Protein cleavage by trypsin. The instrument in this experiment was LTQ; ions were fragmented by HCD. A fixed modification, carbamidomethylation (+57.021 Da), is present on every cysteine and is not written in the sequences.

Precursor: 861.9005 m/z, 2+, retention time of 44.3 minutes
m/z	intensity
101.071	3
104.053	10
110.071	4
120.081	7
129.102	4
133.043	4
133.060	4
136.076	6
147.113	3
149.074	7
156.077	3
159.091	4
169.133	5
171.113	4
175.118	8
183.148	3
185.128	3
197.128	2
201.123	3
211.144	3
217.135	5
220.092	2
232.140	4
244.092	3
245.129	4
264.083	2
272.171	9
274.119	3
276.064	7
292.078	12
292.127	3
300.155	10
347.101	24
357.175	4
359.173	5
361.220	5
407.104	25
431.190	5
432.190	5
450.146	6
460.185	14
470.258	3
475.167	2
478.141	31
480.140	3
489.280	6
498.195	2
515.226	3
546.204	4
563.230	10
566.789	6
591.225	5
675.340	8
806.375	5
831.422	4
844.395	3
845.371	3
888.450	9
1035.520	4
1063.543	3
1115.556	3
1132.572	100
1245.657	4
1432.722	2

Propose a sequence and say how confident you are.
MCDALPFGGVGESGIGR
Conf.: 99%

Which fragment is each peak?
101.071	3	none
104.053	10	imm M
110.071	4	none
120.081	7	imm F
129.102	4	none
133.043	4	imm C(cam)
133.060	4	none
136.076	6	none
147.113	3	none
149.074	7	none
156.077	3	none
159.091	4	none
169.133	5	none
171.113	4	GI internal
175.118	8	y1
183.148	3	LP-CO internal
185.128	3	AL internal
197.128	2	none
201.123	3	none
211.144	3	LP internal
217.135	5	PF-CO internal
220.092	2	none
232.140	4	y2
244.092	3	none
245.129	4	PF internal
264.083	2	a2
272.171	9	none
274.119	3	none
276.064	7	CD internal
292.078	12	b2
292.127	3	none
300.155	10	DAL internal
347.101	24	CDA internal
357.175	4	none
359.173	5	PFGG internal
361.220	5	none
407.104	25	b3
431.190	5	none
432.190	5	none
450.146	6	a4
460.185	14	CDAL internal
470.258	3	none
475.167	2	none
478.141	31	b4
480.140	3	none
489.280	6	y5
498.195	2	none
515.226	3	none
546.204	4	none
563.230	10	a5
566.789	6	y12²⁺
591.225	5	b5
675.340	8	y7
806.375	5	none
831.422	4	y9
844.395	3	none
845.371	3	none
888.450	9	y10
1035.520	4	y11
1063.543	3	none
1115.556	3	none
1132.572	100	y12
1245.657	4	y13
1432.722	2	none